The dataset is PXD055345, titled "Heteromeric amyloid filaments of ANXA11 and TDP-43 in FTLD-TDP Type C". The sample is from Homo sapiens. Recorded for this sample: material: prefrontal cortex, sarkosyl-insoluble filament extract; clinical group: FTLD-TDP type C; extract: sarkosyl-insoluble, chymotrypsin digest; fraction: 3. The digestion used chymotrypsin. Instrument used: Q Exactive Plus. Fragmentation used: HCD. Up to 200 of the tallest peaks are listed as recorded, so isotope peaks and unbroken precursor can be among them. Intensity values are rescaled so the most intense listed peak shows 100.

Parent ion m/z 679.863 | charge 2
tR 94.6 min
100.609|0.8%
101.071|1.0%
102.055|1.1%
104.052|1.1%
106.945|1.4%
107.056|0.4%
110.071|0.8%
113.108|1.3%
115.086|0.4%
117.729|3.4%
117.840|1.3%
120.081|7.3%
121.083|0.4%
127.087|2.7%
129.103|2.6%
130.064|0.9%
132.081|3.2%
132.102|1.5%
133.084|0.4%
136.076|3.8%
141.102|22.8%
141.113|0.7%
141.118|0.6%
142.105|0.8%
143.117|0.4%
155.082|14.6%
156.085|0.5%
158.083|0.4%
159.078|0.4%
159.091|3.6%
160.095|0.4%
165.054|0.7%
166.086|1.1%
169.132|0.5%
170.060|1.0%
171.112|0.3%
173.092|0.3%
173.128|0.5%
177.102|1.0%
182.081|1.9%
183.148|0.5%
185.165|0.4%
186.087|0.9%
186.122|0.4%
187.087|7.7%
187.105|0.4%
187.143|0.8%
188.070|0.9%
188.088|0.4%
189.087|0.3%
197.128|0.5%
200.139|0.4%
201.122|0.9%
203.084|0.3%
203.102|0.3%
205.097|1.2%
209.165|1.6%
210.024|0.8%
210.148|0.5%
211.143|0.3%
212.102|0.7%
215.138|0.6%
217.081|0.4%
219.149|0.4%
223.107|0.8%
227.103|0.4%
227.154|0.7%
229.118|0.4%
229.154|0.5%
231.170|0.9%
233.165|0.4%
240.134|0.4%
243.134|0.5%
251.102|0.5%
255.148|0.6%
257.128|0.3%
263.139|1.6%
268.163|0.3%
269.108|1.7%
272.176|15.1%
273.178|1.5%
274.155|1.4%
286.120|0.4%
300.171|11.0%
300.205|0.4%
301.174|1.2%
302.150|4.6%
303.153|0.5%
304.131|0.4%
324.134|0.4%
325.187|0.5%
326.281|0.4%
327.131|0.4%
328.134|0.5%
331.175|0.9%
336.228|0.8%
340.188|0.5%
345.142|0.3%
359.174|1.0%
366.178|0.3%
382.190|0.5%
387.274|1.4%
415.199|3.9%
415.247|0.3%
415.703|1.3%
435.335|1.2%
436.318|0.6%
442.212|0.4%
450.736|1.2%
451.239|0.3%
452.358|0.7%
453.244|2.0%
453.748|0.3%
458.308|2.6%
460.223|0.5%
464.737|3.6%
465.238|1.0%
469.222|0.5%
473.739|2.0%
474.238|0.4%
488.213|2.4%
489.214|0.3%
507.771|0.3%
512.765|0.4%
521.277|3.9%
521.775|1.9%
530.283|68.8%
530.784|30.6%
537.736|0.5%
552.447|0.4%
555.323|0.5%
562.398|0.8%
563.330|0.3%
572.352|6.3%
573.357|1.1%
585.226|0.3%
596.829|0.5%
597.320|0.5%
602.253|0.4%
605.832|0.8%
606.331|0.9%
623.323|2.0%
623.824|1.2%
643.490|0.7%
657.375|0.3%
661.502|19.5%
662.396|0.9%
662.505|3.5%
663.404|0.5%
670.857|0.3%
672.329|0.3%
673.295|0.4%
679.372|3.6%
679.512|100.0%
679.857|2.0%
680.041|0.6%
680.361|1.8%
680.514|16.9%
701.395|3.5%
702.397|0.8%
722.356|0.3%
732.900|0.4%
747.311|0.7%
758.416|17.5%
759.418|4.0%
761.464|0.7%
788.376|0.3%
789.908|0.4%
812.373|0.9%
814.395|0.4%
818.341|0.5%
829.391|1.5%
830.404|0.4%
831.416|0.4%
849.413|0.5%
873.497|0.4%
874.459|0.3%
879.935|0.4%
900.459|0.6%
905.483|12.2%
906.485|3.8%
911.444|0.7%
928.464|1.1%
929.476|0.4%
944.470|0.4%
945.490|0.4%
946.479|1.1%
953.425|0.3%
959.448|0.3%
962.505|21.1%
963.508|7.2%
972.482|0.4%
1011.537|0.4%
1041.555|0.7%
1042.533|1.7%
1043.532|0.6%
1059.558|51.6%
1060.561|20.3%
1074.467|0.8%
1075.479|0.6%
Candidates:
1. LWPGFGENARVL | 0.99
PTMs: none | Formula: C64H95N17O16 | Theoretical neutral mass: 1357.7143 Da | Explained intensity: 55% | Backbone bonds with an ion: 11 of 11 | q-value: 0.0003 | Observed mass: 1357.711 Da
Peaks accounted for:
ion	m/z
imm(E)	102.055
imm(F)	120.081
imm(F) M+1	121.083
int PG-CO	127.087
y1	132.102
int PG	155.082
int PG M+1	156.085
imm(W)	159.091
imm(W) M+1	160.095
int GF-CO	177.102
int NA	186.087
int GF	205.097
y2	231.170
a2	272.176
a2 M+1	273.178
b2	300.171
b2 M+1	301.174
int PGF	302.150
int PGF M+1	303.153
int PGFG	359.174
y3	387.274
y8^2+	453.244
y8^2+ M+1	453.748
y4	458.308
int PGFGE	488.213
int PGFGE M+1	489.214
y10-H2O^2+	521.277
y10-H2O^2+ M+1	521.775
y10^2+	530.283
y10^2+ M+1	530.784
y5-NH3	555.323
y5	572.352
y5 M+1	573.357
int PGFGEN	602.253
y11^2+	623.323
y11^2+ M+1	623.824
precursor-H2O^2+	670.857
y6	701.395
y6 M+1	702.397
y7	758.416
y7 M+1	759.418
y8	905.483
y8 M+1	906.485
y9	962.505
y9 M+1	963.508
y10-H2O	1041.555
y10-NH3	1042.533
y10-NH3 M+1	1043.532
y10	1059.558
y10 M+1	1060.561